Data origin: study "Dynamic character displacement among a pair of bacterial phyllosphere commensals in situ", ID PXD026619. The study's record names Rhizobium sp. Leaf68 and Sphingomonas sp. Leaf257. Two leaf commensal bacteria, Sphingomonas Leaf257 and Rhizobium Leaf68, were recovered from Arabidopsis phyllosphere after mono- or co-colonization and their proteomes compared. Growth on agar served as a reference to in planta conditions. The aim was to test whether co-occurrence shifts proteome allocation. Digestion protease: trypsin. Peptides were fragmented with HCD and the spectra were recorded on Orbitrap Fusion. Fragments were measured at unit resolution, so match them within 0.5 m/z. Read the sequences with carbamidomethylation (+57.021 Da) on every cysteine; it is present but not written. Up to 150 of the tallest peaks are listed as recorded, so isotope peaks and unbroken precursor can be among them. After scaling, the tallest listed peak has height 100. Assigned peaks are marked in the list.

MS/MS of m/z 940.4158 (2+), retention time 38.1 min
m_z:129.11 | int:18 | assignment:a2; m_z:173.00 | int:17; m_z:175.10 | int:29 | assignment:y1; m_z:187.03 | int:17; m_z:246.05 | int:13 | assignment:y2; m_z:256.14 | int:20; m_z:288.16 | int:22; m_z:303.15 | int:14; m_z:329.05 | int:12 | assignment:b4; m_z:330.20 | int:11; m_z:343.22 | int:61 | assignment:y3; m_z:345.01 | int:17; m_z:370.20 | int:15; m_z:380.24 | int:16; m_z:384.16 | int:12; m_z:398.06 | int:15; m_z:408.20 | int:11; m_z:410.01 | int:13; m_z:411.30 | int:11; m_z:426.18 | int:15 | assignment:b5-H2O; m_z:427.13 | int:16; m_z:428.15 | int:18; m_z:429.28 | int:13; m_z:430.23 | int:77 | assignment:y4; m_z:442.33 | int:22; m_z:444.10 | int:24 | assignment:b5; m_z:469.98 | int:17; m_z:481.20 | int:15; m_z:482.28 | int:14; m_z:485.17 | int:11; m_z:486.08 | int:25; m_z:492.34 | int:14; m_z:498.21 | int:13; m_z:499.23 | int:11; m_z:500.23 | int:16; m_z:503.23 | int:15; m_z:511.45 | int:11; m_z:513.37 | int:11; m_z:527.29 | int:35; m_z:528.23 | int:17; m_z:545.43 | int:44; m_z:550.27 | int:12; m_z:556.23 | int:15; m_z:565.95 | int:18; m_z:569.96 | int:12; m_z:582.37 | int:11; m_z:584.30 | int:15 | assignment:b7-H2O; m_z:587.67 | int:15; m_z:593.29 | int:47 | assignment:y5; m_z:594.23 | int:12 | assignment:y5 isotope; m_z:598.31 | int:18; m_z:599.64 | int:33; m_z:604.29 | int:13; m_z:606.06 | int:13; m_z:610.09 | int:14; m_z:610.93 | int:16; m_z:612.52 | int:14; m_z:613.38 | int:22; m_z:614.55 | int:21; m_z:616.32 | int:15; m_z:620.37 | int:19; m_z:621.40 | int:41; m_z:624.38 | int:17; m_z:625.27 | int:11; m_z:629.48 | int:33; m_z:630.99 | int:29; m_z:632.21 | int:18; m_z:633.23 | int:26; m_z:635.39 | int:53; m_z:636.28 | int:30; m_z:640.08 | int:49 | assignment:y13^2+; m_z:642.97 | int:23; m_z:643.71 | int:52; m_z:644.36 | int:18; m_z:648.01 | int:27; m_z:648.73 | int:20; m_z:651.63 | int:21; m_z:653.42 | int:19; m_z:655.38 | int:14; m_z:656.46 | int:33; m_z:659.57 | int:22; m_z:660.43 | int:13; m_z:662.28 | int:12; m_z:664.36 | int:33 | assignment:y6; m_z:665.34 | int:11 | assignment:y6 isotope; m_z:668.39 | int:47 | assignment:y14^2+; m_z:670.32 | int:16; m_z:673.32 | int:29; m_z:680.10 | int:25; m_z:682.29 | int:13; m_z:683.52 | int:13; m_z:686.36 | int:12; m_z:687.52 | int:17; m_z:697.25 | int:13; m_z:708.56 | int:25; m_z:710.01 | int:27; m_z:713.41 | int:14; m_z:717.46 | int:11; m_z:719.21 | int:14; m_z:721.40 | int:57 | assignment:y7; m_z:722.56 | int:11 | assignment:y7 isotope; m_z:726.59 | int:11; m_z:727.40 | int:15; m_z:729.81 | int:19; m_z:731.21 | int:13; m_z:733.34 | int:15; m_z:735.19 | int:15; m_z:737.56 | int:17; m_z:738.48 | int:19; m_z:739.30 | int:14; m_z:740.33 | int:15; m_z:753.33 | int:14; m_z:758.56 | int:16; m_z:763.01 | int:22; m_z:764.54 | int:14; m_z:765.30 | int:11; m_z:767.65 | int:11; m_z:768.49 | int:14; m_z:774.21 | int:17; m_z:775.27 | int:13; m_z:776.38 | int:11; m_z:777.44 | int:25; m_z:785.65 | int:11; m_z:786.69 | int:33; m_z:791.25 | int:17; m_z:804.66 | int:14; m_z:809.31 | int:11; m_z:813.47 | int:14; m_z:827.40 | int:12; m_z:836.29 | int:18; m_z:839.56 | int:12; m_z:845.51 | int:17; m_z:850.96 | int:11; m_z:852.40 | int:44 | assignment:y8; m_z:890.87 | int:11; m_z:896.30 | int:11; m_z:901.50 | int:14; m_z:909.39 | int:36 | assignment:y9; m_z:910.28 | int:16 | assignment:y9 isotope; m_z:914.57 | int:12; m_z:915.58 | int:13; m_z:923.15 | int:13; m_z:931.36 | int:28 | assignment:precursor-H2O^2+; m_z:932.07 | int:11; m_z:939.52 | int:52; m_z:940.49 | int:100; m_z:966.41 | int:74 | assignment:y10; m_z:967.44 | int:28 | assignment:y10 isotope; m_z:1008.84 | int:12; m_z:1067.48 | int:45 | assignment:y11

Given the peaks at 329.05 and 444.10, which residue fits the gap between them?
Subtraction gives 115.05, which matches the residue mass of aspartate (D) (115.03).

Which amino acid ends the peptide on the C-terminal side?
R, that is, arginine.

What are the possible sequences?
{"VGDGDTGPNTGGMGAYSPAR": "99%"}

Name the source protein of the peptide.
Phosphoribosylamine--glycine ligase (purD, A0A7Y7QYK9, Sphingomonas sanguinis), residues 212 to 231 (not unique: other genes encoding it, 1).

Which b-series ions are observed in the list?
b4 and b5.

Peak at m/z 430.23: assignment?
m/z: 430.23 | Ion: y4 | Description: the last 4 residues (SPAR), charge 1+